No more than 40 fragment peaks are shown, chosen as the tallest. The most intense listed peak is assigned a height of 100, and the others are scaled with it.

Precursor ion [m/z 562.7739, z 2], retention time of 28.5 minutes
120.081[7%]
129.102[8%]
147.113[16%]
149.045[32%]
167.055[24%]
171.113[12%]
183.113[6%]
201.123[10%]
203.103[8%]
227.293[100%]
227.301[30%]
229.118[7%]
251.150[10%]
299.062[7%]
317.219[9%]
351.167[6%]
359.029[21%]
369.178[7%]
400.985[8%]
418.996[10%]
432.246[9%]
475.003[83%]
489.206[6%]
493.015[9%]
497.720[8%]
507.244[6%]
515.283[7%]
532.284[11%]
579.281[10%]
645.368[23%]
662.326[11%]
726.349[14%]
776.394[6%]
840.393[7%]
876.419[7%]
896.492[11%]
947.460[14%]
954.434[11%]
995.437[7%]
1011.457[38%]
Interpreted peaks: immonium F at 120.081; y1-H2O at 129.102; y1 at 147.113; b2 at 171.113; y3 at 317.219; y4 at 432.246; y9-NH3^2 at 497.720; y5-CH4SO at 515.283; y5 at 579.281; y6 at 726.349; y7-CH4SO at 776.394; y7 at 840.393; y9-CH4SO at 947.460; y8 at 954.434; y9 at 1011.457
Proposed peptide: IGNNFM[+15.9949]DGLK 99%
Explained intensity: 27%; Bond coverage: 8 of 9; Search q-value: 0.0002; Taxon: Homo sapiens; Residues the ladder does not order: G8-L9

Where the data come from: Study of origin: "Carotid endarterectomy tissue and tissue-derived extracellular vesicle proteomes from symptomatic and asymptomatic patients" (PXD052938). The sample is from Homo sapiens. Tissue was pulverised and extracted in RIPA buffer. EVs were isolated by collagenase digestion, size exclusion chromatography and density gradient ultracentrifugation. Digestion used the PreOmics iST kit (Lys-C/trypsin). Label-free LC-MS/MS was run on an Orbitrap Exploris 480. The digestion used trypsin. MS/MS on Orbitrap Exploris 480, fragmentation by HCD.